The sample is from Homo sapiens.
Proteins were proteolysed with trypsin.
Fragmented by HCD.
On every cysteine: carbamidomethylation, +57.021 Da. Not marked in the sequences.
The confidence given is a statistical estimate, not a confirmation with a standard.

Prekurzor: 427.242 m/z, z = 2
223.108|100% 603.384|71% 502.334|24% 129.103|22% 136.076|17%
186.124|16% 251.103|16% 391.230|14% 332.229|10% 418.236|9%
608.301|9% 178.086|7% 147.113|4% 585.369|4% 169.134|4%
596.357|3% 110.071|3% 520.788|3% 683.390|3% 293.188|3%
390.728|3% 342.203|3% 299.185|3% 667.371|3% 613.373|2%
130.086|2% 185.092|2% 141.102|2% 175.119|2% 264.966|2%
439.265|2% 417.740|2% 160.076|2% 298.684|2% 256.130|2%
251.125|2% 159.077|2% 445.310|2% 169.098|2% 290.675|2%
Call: SYTGLGKK 0.99
Elemental formula: C38H64N10O12
Theoretical neutral mass: 852.4705 Da
Share of listed intensity explained: 78%
Source protein: Regulator of G-protein signaling 3 (RGS3, P49796)
Position in protein: 502-509
Taxon: Homo sapiens
Neutral mass: 852.469 Da
Stretches of unproven order: S1-Y2, G6-K7
Annotated peaks: y1+ = 147.113 | y3+ = 332.229 | y4+ = 445.310 | y5+ = 502.334 | y6+ = 603.384 | b2+ = 251.103 | y1-H2O+ = 129.103 | y1-NH3+ = 130.086 | y6-H2O+ = 585.369 | y6-H2O++ = 293.188 | a2+ = 223.108 | prec-H2O++ = 418.236 | internal TG = 159.077 | internal GK = 186.124 | Imm-Y = 136.076